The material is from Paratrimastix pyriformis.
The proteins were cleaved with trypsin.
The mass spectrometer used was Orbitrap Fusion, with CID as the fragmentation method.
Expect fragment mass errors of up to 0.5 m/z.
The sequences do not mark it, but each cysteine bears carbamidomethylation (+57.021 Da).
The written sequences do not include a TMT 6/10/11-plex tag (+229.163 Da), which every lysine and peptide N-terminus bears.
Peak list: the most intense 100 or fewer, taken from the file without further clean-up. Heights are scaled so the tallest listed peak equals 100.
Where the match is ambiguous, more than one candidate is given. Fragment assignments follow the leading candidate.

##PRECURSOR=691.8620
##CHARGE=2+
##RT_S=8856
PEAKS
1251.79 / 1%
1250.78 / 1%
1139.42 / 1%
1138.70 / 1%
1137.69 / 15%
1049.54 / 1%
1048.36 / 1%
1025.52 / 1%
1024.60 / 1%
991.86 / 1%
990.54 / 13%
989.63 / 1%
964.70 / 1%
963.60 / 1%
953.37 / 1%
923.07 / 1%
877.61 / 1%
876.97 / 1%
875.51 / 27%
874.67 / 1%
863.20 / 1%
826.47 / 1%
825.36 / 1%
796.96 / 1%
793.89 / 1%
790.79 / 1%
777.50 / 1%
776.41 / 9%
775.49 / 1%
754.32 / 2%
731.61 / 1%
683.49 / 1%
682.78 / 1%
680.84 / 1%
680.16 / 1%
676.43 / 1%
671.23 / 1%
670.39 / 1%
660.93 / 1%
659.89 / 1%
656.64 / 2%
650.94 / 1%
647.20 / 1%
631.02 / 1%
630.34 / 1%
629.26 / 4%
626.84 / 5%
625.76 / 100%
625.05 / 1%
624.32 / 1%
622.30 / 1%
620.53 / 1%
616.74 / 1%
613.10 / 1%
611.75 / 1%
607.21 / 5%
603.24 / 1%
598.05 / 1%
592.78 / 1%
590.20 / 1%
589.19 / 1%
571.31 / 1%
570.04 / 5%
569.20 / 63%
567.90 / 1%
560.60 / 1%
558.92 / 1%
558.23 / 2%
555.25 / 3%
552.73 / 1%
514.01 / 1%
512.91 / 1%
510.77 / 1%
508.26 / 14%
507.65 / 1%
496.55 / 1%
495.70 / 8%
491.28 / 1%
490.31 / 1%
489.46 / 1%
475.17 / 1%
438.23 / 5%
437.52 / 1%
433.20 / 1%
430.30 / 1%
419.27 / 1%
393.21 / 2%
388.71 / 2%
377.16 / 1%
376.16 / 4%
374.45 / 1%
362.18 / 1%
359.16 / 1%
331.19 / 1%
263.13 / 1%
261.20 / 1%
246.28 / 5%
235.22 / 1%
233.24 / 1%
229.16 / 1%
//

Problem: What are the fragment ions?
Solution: 875.51 b6+, 1137.69 b8+, 508.26 y4+, 990.54 b7+, 776.41 b5+, 607.21 y5+, 246.28 y2+, 376.16 y3-NH3+, 629.26 b4+, 754.32 y6+, 558.23 b3+, 393.21 y3+, 1138.70 b8+ iso1, 777.50 b5+ iso1, 377.16 y3-NH3+ iso1, 630.34 b4+ iso1

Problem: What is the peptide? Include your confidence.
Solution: EAQAFVDFLN
Certainty: very strong, 99%

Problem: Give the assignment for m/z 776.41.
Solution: mz=776.41; ion=b5+; description=the first 5 residues (EAQAF), charge 1+

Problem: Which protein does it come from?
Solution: protein disulfide-isomerase (PAPYR_5846, A0ABQ8UI21), residues 235 to 244.

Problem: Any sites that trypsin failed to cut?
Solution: Zero.

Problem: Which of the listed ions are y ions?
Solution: y2, y3, y4, y5 and y6.